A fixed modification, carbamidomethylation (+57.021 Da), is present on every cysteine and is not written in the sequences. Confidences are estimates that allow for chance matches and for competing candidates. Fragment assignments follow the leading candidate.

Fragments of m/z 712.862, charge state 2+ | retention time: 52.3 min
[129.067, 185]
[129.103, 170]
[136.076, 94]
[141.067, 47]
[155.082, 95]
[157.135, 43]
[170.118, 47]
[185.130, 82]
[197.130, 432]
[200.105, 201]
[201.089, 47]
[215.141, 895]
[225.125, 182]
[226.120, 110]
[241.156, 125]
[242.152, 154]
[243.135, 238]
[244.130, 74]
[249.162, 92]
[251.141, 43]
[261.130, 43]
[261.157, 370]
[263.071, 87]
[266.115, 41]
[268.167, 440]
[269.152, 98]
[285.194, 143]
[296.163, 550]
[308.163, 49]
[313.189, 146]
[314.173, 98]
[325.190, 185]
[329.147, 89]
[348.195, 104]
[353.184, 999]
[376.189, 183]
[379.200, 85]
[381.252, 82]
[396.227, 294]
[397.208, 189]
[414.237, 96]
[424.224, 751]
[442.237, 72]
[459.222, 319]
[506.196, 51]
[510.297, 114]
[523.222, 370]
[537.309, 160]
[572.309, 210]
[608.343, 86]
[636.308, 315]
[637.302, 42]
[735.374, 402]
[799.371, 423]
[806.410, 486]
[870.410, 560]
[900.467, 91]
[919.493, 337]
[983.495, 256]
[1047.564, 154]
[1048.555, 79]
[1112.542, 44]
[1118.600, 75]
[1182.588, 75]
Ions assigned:
261.16: y2
376.19: y3
523.22: y4
636.31: y5
799.37: y6
870.41: y7
983.50: y8
1182.59: y11
243.14: b2
314.17: b3
442.24: b5
129.10: y1-H2O
244.13: y2-NH3
459.22: y4-CH4SO
506.20: y4-NH3
572.31: y5-CH4SO
735.37: y6-CH4SO
806.41: y7-CH4SO
919.49: y8-CH4SO
1118.60: y11-CH4SO
225.13: b2-H2O
296.16: b3-H2O
353.18: b4-H2O
424.22: b5-H2O
537.31: b6-H2O
608.34: b7-H2O
215.14: a2
414.24: a5
129.07: AG internal
157.14: LA-CO internal
185.13: LA internal
200.11: AGA internal
242.15: LAG internal
261.13: IM[+15.9949] internal
263.07: M[+15.9949]D internal
313.19: LAGA internal
348.20: LAY internal
136.08: imm(Y)
Call: ELAGALAYIM[+15.9949]DNK (99%)
Molecular formula: C62H101N15O21S
From protein: Helicase-like transcription factor (HLTF, Q14527)
Measured neutral mass: 1423.709 Da
Order not shown by the fragments: E1-L2, G4-A5, N12-K13

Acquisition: The biological material was derived from Homo sapiens. Cleavage enzyme: trypsin. Acquired with HCD fragmentation.